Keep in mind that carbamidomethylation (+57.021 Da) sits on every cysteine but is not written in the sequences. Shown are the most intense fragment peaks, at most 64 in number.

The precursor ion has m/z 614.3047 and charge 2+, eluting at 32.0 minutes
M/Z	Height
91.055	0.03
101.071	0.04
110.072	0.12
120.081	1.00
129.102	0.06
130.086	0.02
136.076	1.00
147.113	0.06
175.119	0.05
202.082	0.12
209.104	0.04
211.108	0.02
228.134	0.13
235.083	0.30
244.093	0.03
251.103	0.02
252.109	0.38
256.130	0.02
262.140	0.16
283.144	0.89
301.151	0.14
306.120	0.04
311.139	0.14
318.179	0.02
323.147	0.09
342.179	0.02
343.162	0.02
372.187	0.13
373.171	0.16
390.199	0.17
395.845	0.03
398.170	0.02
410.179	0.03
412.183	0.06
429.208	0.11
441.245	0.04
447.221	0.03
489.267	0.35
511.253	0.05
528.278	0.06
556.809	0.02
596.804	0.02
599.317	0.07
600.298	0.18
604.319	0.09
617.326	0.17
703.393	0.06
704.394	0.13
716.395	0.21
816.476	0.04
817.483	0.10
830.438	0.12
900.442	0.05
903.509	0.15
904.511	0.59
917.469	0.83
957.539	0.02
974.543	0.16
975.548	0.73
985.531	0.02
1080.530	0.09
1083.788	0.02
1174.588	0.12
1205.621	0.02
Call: FYSNVQVQDK - 0.99
Molecular formula: C55H82N14O18
Explained intensity: 64%
Residues the ladder does not order: none
Fragment ions:
136.076  imm(Y)
120.081  imm(F)
283.144  a2
917.469  y8
489.267  y4
716.395  y6
600.298  y5-NH3
617.326  y5
390.199  y3
262.140  y2
373.171  y3-NH3
301.151  int(SNV)
311.139  b2
372.187  y3-H2O
228.134  int(VQ)
830.438  y7
202.082  int(SN)
429.208  int(SNVQ)
1080.530  y9
599.317  y5-H2O
147.113  y1
129.102  y1-H2O
900.442  y8-NH3
441.245  int(NVQV)
101.071  imm(Q)
244.093  int(QD)
398.170  b3
343.162  int(VQD)
342.179  int(NVQ)
251.103  int(YS)
130.086  y1-NH3

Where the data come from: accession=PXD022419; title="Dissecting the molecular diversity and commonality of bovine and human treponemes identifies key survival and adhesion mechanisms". The sample: organism: Treponema phagedenis; material: cell pellet. Proteolytic enzyme: trypsin. Instrument: Q Exactive.